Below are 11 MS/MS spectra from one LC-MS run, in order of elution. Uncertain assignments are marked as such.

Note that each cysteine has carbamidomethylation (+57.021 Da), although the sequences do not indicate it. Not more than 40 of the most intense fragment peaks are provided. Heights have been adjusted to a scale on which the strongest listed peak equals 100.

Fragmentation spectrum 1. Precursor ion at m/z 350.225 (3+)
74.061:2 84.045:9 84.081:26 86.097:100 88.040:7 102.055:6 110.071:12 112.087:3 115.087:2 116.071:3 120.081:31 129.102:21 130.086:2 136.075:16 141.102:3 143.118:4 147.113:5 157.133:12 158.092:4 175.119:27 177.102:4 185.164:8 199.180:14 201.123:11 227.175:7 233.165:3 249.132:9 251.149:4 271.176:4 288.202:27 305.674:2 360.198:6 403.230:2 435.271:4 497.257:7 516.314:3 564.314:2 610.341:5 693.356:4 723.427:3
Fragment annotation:
175.119 → y1
360.198 → y3
497.257 → y4
249.132 → y4²⁺
610.341 → y5
305.674 → y5²⁺
723.427 → y6
158.092 → y1-NH3
185.164 → a2
199.180 → int(LL-CO)
227.175 → int(LL)
251.149 → int(LH)
435.271 → int(LLHA)
86.097 → immonium L/I
110.071 → immonium H
112.087 → immonium R-NH3
Peptide: VLLLLHANR, high, 99%

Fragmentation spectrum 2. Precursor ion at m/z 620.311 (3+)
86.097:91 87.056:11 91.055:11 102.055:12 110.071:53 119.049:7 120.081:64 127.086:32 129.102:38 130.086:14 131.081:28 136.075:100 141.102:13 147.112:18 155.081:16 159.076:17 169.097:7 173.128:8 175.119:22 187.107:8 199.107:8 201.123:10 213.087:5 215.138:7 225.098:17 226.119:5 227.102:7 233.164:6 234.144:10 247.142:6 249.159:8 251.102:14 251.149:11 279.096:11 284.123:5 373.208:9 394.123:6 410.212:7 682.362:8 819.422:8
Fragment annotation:
147.112 → y1
234.144 → y2
199.107 → y3²⁺
159.076 → b2
129.102 → y1-H2O
130.086 → y1-NH3
131.081 → a2
127.086 → int(GP-CO)
141.102 → int(PA-CO)
155.081 → int(GP)
169.097 → int(PA)
173.128 → int(TV-CO)
201.123 → int(TV)
215.138 → int(LT)
226.119 → int(AGP)
251.102 → int(YS)
251.149 → int(IH)
279.096 → int(DY)
284.123 → int(PAD)
86.097 → immonium L/I
102.055 → immonium E
110.071 → immonium H
136.075 → immonium Y
Peptide: SAGPADGEVIHLTVDYSK, low, 60%

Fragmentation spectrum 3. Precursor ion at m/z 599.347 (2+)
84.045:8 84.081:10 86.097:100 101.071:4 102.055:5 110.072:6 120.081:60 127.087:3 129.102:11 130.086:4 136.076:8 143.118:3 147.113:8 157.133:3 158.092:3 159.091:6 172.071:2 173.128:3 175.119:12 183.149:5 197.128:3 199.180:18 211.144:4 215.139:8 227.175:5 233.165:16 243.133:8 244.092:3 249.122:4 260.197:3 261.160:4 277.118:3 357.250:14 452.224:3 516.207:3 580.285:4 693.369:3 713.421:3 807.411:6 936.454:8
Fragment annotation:
147.113 → y1
260.197 → y2
357.250 → y3
227.175 → b2
129.102 → y1-H2O
130.086 → y1-NH3
199.180 → a2
183.149 → int(PL-CO)
197.128 → int(VP)
211.144 → int(PL)
215.139 → int(IE-CO)
243.133 → int(IE)
516.207 → int(EEWA)
84.045 → immonium E-H2O
84.081 → immonium K-NH3
86.097 → immonium L/I
102.055 → immonium E
159.091 → immonium W
Peptide: LIEEWAVPLK, high, 99%

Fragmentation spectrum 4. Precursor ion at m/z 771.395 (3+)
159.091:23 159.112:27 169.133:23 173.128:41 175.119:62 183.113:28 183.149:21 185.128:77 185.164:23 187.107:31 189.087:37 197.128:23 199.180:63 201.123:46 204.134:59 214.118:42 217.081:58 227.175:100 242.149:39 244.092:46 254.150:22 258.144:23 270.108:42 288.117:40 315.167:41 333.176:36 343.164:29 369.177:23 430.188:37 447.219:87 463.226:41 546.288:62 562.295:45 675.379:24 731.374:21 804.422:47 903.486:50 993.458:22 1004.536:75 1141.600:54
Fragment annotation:
175.119 → y1
463.226 → y5
562.295 → y6
675.379 → y7
804.422 → y8
903.486 → y9
1004.536 → y10
1141.600 → y11
185.128 → b2
254.150 → b3-H2O
242.149 → int(AGL)
258.144 → int(GLS)
270.108 → int(SEA-H2O)
288.117 → int(SEA)
Peptide: ALSEAGLSVDDIHTVEIVGSGSR, fairly high, 90%

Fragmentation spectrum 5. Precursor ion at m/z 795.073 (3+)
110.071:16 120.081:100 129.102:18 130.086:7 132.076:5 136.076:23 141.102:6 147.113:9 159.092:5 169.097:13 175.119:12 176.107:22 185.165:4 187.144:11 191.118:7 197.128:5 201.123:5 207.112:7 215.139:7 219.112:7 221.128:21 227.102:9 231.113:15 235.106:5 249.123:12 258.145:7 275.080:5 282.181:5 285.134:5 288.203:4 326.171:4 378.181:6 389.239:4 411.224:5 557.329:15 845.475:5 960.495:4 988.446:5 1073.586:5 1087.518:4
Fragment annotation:
147.113 → y1
389.239 → y3
557.329 → y5
249.123 → b2
129.102 → y1-H2O
130.086 → y1-NH3
258.145 → y2-H2O
231.113 → b2-H2O
378.181 → b3-H2O
221.128 → a2
141.102 → int(PA-CO)
169.097 → int(PA)
191.118 → int(FA-CO)
197.128 → int(VP)
207.112 → int(FS-CO)
219.112 → int(FA)
227.102 → int(PE)
235.106 → int(FS)
282.181 → int(PAL)
285.134 → int(HF)
326.171 → int(VPE)
411.224 → int(PALE)
110.071 → immonium H
120.081 → immonium F
136.076 → immonium Y
Peptide: FTFASSVPEVHFSQYVPALEK, low, 60%

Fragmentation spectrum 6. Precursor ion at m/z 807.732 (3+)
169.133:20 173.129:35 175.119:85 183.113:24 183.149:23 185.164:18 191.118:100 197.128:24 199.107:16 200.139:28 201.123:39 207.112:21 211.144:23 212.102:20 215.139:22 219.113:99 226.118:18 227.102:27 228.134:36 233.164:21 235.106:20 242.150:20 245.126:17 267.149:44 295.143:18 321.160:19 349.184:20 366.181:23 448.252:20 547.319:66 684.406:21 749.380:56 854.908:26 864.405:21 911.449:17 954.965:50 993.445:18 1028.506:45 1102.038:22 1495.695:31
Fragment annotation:
175.119 → y1
349.184 → y3
448.252 → y4
547.319 → y5
749.380 → y7
864.405 → y8
993.445 → y9
1495.695 → y13
854.908 → y15²⁺
911.449 → y16²⁺
954.965 → y17²⁺
1028.506 → y18²⁺
1102.038 → y19²⁺
219.113 → b2
366.181 → b3
245.126 → y2-NH3
191.118 → a2
173.129 → int(SL-CO)
183.113 → int(SL-H2O)
199.107 → int(PE-CO)
201.123 → int(SL)
207.112 → int(FS-CO)
227.102 → int(PE)
235.106 → int(FS)
267.149 → int(FF-CO)
295.143 → int(FF)
Peptide: FAFFSLGRPEYLEDSDVVSSR, high, 99%

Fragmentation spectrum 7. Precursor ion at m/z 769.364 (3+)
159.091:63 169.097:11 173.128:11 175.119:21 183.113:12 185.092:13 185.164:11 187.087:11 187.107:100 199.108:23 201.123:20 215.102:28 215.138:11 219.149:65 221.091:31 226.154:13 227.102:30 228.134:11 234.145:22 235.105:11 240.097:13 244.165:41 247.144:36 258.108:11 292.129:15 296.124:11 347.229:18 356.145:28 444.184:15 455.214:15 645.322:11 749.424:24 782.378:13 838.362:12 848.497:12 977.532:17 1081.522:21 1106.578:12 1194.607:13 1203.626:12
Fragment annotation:
244.165 → y2
645.322 → y6
782.378 → y7
1081.522 → y10
1194.607 → y11
215.102 → b2
226.154 → y2-H2O
187.107 → a2
292.129 → int(YGA)
444.184 → int(WEQ)
159.091 → immonium W
Peptide: DVYGAWEQYLGLEHTDNAPK, fairly high, 90%

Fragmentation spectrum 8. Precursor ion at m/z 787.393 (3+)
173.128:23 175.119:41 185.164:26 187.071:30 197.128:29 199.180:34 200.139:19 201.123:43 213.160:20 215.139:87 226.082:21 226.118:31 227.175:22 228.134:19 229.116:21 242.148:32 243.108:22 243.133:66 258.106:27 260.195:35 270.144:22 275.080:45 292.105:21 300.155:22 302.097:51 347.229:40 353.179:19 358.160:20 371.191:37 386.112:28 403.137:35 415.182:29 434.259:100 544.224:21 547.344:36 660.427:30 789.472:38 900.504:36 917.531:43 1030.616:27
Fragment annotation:
260.195 → y2
347.229 → y3
434.259 → y4
547.344 → y5
660.427 → y6
789.472 → y7
917.531 → y8
1030.616 → y9
243.133 → b2
358.160 → b3
415.182 → b4
544.224 → b5
900.504 → y8-NH3
215.139 → a2
173.128 → int(IS-CO)
187.071 → int(GE)
199.180 → int(LI-CO)
201.123 → int(IS)
227.175 → int(LI)
229.116 → int(LD)
242.148 → int(QL)
243.108 → int(NQ)
258.106 → int(QE)
275.080 → int(CN)
300.155 → int(GEL)
302.097 → int(EDG)
353.179 → int(LQE-H2O)
371.191 → int(LQE)
403.137 → int(CNQ)
Peptide: LEDGELDGVCNQLQELISSLK, high, 99%

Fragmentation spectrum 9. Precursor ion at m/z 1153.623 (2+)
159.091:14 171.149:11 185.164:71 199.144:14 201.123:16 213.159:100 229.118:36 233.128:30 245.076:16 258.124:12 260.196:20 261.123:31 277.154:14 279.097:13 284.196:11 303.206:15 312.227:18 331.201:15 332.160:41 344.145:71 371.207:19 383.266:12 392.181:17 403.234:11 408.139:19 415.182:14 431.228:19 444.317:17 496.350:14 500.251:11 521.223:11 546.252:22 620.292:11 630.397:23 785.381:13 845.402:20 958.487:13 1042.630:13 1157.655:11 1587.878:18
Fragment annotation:
260.196 → y2
444.317 → y4
630.397 → y5
1042.630 → y9
1157.655 → y10
1587.878 → y14
213.159 → b2
312.227 → b3
185.164 → a2
332.160 → int(PYA)
344.145 → int(VED)
371.207 → int(IWA)
408.139 → int(EDY)
415.182 → int(DGLE)
431.228 → int(PYAV)
500.251 → int(EIWA)
546.252 → int(PYAVD)
159.091 → immonium W
Peptide: LVVEDYPYAVDGLEIWAIIK, fairly high, 90%

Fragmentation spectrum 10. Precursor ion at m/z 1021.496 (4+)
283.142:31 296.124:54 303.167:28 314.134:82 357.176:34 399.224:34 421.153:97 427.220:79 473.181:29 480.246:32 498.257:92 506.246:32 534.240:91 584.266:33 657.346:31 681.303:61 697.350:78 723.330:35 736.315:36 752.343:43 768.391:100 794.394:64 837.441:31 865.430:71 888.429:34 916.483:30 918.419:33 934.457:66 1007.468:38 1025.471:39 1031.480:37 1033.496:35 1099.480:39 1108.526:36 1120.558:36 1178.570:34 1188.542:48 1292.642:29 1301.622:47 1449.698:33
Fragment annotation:
303.167 → y3
888.429 → y9
584.266 → b6
697.350 → b7
768.391 → b8
865.430 → b9
1025.471 → b10
1188.542 → b11
1301.622 → b12
399.224 → y4-NH3
1007.468 → b10-H2O
296.124 → int(PSE-H2O)
314.134 → int(PSE)
357.176 → int(LQD)
421.153 → int(PCY)
427.220 → int(PSEI)
473.181 → int(PNGGM[Oxidation])
498.257 → int(PSEIA)
534.240 → int(PCYL)
681.303 → int(PCYLF)
794.394 → int(PCYLFL)
Peptide: AAQPSEIAPCYLFLASLQDSSYFTGQVLHPNGGM[Oxidation]IVNA, low, 60%

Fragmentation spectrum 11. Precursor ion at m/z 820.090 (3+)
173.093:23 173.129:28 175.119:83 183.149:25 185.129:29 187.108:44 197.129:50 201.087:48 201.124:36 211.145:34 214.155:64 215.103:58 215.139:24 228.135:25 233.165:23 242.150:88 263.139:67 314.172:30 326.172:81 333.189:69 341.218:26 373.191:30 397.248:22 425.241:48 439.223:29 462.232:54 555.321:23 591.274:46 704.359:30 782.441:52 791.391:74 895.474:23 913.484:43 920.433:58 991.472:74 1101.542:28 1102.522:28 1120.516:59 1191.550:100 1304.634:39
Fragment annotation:
175.119 → y1
333.189 → y3
462.232 → y4
591.274 → y5
704.359 → y6
791.391 → y7
920.433 → y8
991.472 → y9
1120.516 → y10
1191.550 → y11
1304.634 → y12
242.150 → b2
341.218 → b3
782.441 → b8
913.484 → b9
439.223 → b4-NH3
895.474 → b9-H2O
214.155 → a2
173.093 → int(AE-CO)
173.129 → int(SL-CO)
185.129 → int(IA)
187.108 → int(VD-CO)
201.087 → int(AE)
201.124 → int(SL)
215.103 → int(VD)
228.135 → int(VGA)
314.172 → int(VDV)
373.191 → int(MLQ)
Peptide: QIVDVVGAMLQIAEAESLEEGTR, low, 50% / QLVDVVGAMLQIAEAESLEEGTR, low, 50%
These differ only by I and L, which have the same mass.

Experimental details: The digest was prepared with trypsin. Fragment ions were generated by HCD.